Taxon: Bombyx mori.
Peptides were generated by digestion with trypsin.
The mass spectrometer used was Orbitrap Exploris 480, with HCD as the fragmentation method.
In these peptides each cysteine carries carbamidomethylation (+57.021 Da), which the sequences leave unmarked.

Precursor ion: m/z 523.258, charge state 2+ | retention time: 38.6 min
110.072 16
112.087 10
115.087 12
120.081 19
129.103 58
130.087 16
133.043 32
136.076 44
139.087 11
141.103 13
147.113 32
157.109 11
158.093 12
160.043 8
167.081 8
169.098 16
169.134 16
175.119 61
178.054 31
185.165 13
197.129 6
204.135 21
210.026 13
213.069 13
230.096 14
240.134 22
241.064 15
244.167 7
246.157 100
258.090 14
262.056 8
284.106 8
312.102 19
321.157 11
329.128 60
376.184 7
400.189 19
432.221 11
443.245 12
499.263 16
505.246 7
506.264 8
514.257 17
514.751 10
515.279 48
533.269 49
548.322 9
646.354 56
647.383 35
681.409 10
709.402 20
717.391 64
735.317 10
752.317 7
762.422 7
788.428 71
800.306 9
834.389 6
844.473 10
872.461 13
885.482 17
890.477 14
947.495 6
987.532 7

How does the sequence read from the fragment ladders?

Precursor m/z 523.258, charge 2+, neutral mass 1044.501 Da.

y series from the C-terminal end, starting value H2O + H+ (19.018):
y1 175.119: +156.101 = R
y2 246.157: +71.038 = A
y? 432.221: +186.064 = a gap (could be W, or A + D, or E + G, in either order)
y? 533.269: +101.048 = T
y? 646.354: +113.085 = L/I
y? 717.391: +71.037 = A
y? 788.428: +71.037 = A
y? 885.482: +97.054 = P
Last y ion to whole peptide (MH+): 160.03 = C(+57.02)

Stepping through the b ions from the N-terminus, beginning from a proton (1.007):
b2 258.090: +257.083 = a gap (could be C(+57.02) + P, or E + Q, in either order)
b3 329.128: +71.038 = A

Sequence with mass gaps: CPAALT{186.064}AR. Read L as L or I.

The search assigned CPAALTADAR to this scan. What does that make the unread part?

AD accounts for the 186.064 gap (calc. 186.064).
The whole peptide comes to 1044.502 Da, against 1044.501 measured.

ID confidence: 99%
Identified fragments: Imm-R-17 = 112.087 | a1 = 133.043 | internal PA-28 = 141.103 | y1-18 = 157.109 | y1-17 = 158.093 | internal PA = 169.098 | y1 = 175.119 | a2 = 230.096 | internal PAA = 240.134 | y2 = 246.157 | b2 = 258.090 | b3 = 329.128 | y4 = 432.221 | y9^2 = 443.245 | p-18^2 = 514.257 | p-17^2 = 514.751 | y5 = 533.269 | y6 = 646.354 | y7 = 717.391 | y8 = 788.428 | y9 = 885.482
Further peaks fit a co-eluting peptide: RQDVPIYR (2+, m/z 523.79): b4 = 499.263 | y4 = 548.322 | b6 = 709.402 | y6 = 762.422 | b7 = 872.461 | y7 = 890.477